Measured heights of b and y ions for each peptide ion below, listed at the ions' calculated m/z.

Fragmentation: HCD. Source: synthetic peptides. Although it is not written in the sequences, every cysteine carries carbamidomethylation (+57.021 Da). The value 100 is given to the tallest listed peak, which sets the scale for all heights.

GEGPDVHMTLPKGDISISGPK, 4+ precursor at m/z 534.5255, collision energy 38
147.113	11	y1
187.071	62	b2
244.093	4	b3
244.166	38	y2
301.187	33	y3
388.219	64	y4
437.237	2	y9++
501.285	32	y10++
527.620	9	y15+++
549.811	48	y11++
560.643	2	y16+++
588.335	43	y6
598.985	1	y17+++
606.353	7	y12++
631.336	6	y18+++
650.344	2	y19+++
656.877	4	y13++
701.419	34	y7
722.397	14	y14++
790.927	14	y15++
816.446	16	y8
840.461	4	y16++
873.468	100	y9
897.975	6	y17++
1001.563	24	y10
1098.615	43	y11
1211.699	4	y12
1312.747	7	y13
1443.788	1	y14

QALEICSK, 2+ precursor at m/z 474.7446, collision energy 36
147.113	23	y1
200.103	10	b2
234.145	53	y2
313.187	4	b3
394.175	100	y3
507.260	63	y4
636.302	45	y5
749.386	22	y6
802.376	2	b7
820.423	6	y7

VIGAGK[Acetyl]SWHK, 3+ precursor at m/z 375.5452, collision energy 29
147.113	58	y1
213.160	21	b2
270.181	42	b3
284.172	67	y2
328.192	29	b7++
341.218	19	b4
364.198	30	y5++
392.709	84	y6++
428.227	50	y7++
456.738	99	y8++
470.251	26	y3
513.280	4	y9++
557.283	91	y4
727.389	24	y5
784.410	100	y6
855.447	15	y7
912.469	49	y8

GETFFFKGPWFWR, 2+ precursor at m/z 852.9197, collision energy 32
175.119	18	y1
187.071	16	b2
288.119	27	b3
435.187	10	b4
488.761	9	y7++
582.256	10	b5
791.399	29	y5
848.420	100	y6
976.515	36	y7
1123.584	47	y8
1270.652	35	y9
1417.720	11	y10

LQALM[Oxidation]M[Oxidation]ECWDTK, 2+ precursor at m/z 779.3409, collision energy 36
147.113	19	y1
242.150	100	b2
248.160	59	y2
313.187	63	b3
363.187	23	y3
426.271	2	b4
549.267	23	y4
566.709	4	y8++
709.297	35	y5
838.340	18	y6
985.375	17	y7
1132.411	10	y8
1245.495	2	y9
1316.532	4	y10

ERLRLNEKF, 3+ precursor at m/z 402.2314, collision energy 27
166.086	33	y1
278.172	2	b4++
294.181	2	y2
391.735	14	b6++
456.257	37	b7++
520.304	100	b8++

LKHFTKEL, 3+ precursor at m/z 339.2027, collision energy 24
132.102	10	y1
190.126	5	b3++
242.186	9	b2
261.145	1	y2
263.660	1	b4++
319.181	8	y5++
378.232	11	b6++
379.245	7	b3
387.711	20	y6++
389.239	6	y3
442.753	21	b7++
451.758	100	y7++
490.287	12	y4
627.361	1	b5
637.356	10	y5
774.414	10	y6

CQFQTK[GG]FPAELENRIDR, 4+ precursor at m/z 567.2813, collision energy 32
175.119	9	y1
289.096	11	b2
337.191	3	y5++
404.883	11	y10+++
436.165	6	b3
458.254	5	y7++
522.775	6	y8++
558.294	14	y9++
564.224	4	b4
568.301	3	y13+++
606.820	100	y10++
665.271	4	b5
673.374	1	y5
680.354	29	y11++
801.423	2	y12++
802.417	1	y6
851.947	3	y13++
907.409	2	b6